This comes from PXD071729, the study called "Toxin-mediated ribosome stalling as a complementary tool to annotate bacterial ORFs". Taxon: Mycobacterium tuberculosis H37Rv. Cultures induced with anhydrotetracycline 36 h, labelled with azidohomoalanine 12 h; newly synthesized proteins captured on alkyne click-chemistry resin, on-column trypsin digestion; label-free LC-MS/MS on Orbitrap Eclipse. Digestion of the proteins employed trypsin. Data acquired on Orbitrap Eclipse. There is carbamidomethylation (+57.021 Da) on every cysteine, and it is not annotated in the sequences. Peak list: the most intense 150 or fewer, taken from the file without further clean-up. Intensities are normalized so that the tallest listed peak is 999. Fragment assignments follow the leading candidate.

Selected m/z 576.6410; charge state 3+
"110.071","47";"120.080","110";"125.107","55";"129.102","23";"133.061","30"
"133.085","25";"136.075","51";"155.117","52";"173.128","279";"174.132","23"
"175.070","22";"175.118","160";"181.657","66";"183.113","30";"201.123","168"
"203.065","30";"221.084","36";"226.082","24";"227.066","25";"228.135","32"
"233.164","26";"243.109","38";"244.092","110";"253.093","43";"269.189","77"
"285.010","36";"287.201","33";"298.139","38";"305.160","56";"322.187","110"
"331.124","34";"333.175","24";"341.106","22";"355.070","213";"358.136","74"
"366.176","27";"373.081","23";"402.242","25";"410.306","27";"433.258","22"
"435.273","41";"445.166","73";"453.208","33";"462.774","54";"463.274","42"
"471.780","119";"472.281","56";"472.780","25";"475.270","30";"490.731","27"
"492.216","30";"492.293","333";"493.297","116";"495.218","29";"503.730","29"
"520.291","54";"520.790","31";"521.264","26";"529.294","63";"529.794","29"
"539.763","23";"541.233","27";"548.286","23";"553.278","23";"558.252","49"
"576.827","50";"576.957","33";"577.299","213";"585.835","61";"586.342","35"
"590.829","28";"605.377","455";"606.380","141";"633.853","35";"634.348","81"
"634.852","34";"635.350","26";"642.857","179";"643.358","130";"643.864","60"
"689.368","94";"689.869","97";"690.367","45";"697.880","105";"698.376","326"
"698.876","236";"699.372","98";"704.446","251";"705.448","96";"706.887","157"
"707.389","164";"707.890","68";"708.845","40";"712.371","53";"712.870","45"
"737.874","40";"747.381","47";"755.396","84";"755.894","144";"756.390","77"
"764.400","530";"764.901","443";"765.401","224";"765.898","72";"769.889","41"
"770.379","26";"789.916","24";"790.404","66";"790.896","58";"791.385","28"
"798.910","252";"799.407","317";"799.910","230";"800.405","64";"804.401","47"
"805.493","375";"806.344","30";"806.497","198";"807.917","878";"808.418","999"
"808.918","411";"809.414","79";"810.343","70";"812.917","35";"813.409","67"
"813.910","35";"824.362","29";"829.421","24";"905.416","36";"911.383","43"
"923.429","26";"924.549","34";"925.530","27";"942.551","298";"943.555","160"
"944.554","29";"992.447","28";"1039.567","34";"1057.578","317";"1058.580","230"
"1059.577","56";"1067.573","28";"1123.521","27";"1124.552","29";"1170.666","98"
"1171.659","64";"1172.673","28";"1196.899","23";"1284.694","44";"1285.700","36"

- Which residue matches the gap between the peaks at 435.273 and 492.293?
  The match is glycine (G): gap 57.020, residue mass 57.021.

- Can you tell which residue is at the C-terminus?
  Arginine (R)

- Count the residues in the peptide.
  Its length is 15 residues.

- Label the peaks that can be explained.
  y1 +R at 175.118; y2 +F at 322.187; y3 +I at 435.273; y4 +G at 492.293; y5 +L at 605.377; y6 +V at 704.446; y7 +T at 805.493; y8 +H at 942.551; y8 2+ at 471.780; y9 +D at 1057.578; y9 2+ at 529.294; y10 +L at 1170.666; y10 2+ at 585.835; y11 2+ +N at 642.857; y12 2+ +Q at 706.887; y13 2+ +D at 764.400; y14 2+ +S at 807.917; b2 +LS at 201.123; b5 +DQN at 558.252; b8 +LDH at 923.429; y2-NH3 at 305.160; y4-NH3 at 475.270; y8-H2O at 924.549; y8-NH3 at 925.530; y8-H2O 2+ at 462.774; y9-H2O at 1039.567; y9-H2O 2+ at 520.291; y11-H2O 2+ at 633.853; y11-NH3 2+ at 634.348; y12-H2O 2+ at 697.880; y12-NH3 2+ at 698.376; y13-H2O 2+ at 755.396; y13-NH3 2+ at 755.894; y14-H2O 2+ at 798.910; y14-NH3 2+ at 799.407; b2-H2O at 183.113; b3-H2O at 298.139; b8-H2O at 905.416; b8-H2O 2+ at 453.208; b9-H2O 2+ at 503.730; a2 at 173.128; internal-SD-CO at 175.070; internal-SD at 203.065; internal-NL at 228.135; internal-QN at 243.109; internal-DQ at 244.092; internal-DH at 253.093; internal-SDQ at 331.124; internal-DQN at 358.136; internal-LDH at 366.176; internal-SDQN at 445.166; imm(H) at 110.071; imm(F) at 120.080; a2 13C at 174.132; y8-H2O 2+ 13C at 463.274; y8 2+ 13C at 472.281; y8 2+ 13C2 at 472.780; y4 13C at 493.297; y9-H2O 2+ 13C at 520.790; y9 2+ 13C at 529.794; y5 13C at 606.380; y11-NH3 2+ 13C at 634.852; y11-NH3 2+ 13C2 at 635.350; y11 2+ 13C at 643.358; y11 2+ 13C2 at 643.864; y12-NH3 2+ 13C at 698.876; y12-NH3 2+ 13C2 at 699.372; y6 13C at 705.448; y12 2+ 13C at 707.389; y12 2+ 13C2 at 707.890; y13-NH3 2+ 13C at 756.390; y13 2+ 13C at 764.901; y13 2+ 13C2 at 765.401; y13 2+ 13C3 at 765.898; y14-NH3 2+ 13C at 799.910; y14-NH3 2+ 13C2 at 800.405; y7 13C at 806.497; y14 2+ 13C at 808.418; y14 2+ 13C2 at 808.918; y14 2+ 13C3 at 809.414; y8 13C at 943.555; y8 13C2 at 944.554; y9 13C at 1058.580; y9 13C2 at 1059.577; y10 13C at 1171.659; y10 13C2 at 1172.673

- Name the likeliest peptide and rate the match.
  LSDQNLDHTVLGIFR (0.99)

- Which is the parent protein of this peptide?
  2-oxoglutarate oxidoreductase subunit KorB (korB, O53181), residues 317 to 331.

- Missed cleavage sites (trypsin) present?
  The peptide contains none.

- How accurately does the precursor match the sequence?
  From the calculated m/z, 576.6407, an error of +0.5 ppm follows.